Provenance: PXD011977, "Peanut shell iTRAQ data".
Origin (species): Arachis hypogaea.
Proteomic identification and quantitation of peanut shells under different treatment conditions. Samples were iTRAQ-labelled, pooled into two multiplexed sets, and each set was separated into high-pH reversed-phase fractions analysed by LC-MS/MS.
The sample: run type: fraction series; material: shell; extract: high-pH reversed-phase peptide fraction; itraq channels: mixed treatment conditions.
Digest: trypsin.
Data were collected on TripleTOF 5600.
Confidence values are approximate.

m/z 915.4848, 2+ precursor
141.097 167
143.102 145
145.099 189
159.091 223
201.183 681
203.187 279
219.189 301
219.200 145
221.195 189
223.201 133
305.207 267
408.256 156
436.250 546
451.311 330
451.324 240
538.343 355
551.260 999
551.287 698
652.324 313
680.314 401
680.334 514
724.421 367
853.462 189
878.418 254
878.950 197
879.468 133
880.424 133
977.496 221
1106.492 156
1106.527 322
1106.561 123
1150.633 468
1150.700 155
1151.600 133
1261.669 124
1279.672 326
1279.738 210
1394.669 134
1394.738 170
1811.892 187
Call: (+304.21)-MDEPTVEWSK(+304.21)
Confidence: firm, 99%
Monoisotopic mass: 1828.9491 Da
Residues whose order the peaks leave open: P4-T5
Peak assignments:
141.097 167 ?
143.102 145 ?
145.099 189 ?
159.091 223 imm. W
201.183 681 ?
203.187 279 ?
219.189 301 ?
219.200 145 ?
221.195 189 ?
223.201 133 ?
305.207 267 ?
408.256 156 a1
436.250 546 b1
451.311 330 ?
451.324 240 y1
538.343 355 y2
551.260 999 ?
551.287 698 b2
652.324 313 a3
680.314 401 b3
680.334 514 ?
724.421 367 y3
853.462 189 y4
878.418 254 b5
878.950 197 ?
879.468 133 ?
880.424 133 ?
977.496 221 b6
1106.492 156 ?
1106.527 322 b7
1106.561 123 ?
1150.633 468 y7
1150.700 155 ?
1151.600 133 ?
1261.669 124 y8-H2O
1279.672 326 y8
1279.738 210 ?
1394.669 134 ?
1394.738 170 y9
1811.892 187 ?